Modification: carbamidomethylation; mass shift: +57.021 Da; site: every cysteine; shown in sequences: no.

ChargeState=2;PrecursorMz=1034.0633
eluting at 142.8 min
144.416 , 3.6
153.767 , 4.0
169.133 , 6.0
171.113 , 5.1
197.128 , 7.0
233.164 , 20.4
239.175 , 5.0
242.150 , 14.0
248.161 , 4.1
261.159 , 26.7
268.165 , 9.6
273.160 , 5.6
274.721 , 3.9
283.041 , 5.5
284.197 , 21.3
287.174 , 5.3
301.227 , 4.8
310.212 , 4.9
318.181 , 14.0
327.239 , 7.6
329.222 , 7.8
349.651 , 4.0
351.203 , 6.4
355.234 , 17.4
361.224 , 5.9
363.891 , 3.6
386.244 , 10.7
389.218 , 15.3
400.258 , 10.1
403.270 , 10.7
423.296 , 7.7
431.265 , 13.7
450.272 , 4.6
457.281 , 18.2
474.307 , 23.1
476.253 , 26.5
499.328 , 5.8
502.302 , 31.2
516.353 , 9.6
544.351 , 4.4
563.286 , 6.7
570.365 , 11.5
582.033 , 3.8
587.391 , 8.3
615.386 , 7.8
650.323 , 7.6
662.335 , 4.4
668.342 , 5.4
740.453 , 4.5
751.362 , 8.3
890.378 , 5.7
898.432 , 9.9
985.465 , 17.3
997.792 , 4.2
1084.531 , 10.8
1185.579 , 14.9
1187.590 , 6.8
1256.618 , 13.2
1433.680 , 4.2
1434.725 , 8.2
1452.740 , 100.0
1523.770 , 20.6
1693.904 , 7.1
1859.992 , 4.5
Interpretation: LFIGLAPVATVSFTSSPMTK (prob. 99%)
Formula: C96H155N21O27S
Calculated mass: 2066.1122 Da
Matched intensity: 63%
Bond coverage: 14 of 19
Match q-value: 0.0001
Annotation:
248.161 → y2
476.253 → y4
563.286 → y5
650.323 → y6
751.362 → y7
898.432 → y8
985.465 → y9
1084.531 → y10
1185.579 → y11
1256.618 → y12
1452.740 → y14
1523.770 → y15
261.159 → b2
431.265 → b4
544.351 → b5
615.386 → b6
1434.725 → y14-H2O
233.164 → a2
403.270 → a4
516.353 → a5
587.391 → a6
169.133 → int(PV-CO)
171.113 → int(IG)
197.128 → int(PV)
242.150 → int(GLA)
268.165 → int(APV)
284.197 → int(IGL)
318.181 → int(FIG)
355.234 → int(IGLA)

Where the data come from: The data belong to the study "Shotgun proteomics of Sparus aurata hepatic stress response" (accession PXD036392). The sample was prepared from Sparus aurata. The sample: material: liver; trial: net handling; time: 45 days. Protein digestion was performed with trypsin. The data come from Q Exactive.